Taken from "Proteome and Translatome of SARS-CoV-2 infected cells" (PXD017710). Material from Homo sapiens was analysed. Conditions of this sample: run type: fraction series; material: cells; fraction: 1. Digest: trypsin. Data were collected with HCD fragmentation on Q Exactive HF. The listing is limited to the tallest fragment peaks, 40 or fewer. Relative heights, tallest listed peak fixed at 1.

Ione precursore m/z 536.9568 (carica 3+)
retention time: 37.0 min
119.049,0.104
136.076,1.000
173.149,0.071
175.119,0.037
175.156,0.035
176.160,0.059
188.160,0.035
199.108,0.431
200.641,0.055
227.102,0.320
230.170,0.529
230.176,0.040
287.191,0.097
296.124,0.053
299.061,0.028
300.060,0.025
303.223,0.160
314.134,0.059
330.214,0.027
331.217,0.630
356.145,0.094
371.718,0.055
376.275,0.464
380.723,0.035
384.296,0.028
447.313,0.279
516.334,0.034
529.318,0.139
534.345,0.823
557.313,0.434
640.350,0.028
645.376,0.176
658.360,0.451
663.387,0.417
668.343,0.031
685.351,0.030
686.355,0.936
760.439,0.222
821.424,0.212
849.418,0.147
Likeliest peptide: (tmt)-TPEEYPESAK(tmt)
Conf.: 0.99
Molecular formula: C66[13C]8H115N13[15N]2O24; Calculated mass: 1607.8448 Da; Error: +2.3 ppm; Cleavages seen: 8 of 9; Protein: N(G),N(G)-dimethylarginine dimethylaminohydrolase 1 (DDAH1, O94760); Protein positions: 238-247; Precursor neutral mass: 1607.849 Da; Stretches of unproven order: P2-E3
Peak annotations:
119.049,0.104 unknown
136.076,1.000 imm(Y)
173.149,0.071 unknown
175.119,0.037 unknown
175.156,0.035 unknown
176.160,0.059 unknown
188.160,0.035 unknown
199.108,0.431 PE-CO internal
200.641,0.055 unknown
227.102,0.320 PE internal
230.170,0.529 whole tag
230.176,0.040 unknown
287.191,0.097 unknown
296.124,0.053 PES-H2O internal
299.061,0.028 unknown
300.060,0.025 unknown
303.223,0.160 a1
314.134,0.059 PES internal
330.214,0.027 unknown
331.217,0.630 b1
356.145,0.094 PEE internal
371.718,0.055 y5-H2O++
376.275,0.464 y1
380.723,0.035 y5++
384.296,0.028 unknown
447.313,0.279 y2
516.334,0.034 y3-H2O
529.318,0.139 a3
534.345,0.823 y3
557.313,0.434 b3
640.350,0.028 unknown
645.376,0.176 y4-H2O
658.360,0.451 a4
663.387,0.417 y4
668.343,0.031 b4-H2O
685.351,0.030 unknown
686.355,0.936 b4
760.439,0.222 y5
821.424,0.212 a5
849.418,0.147 b5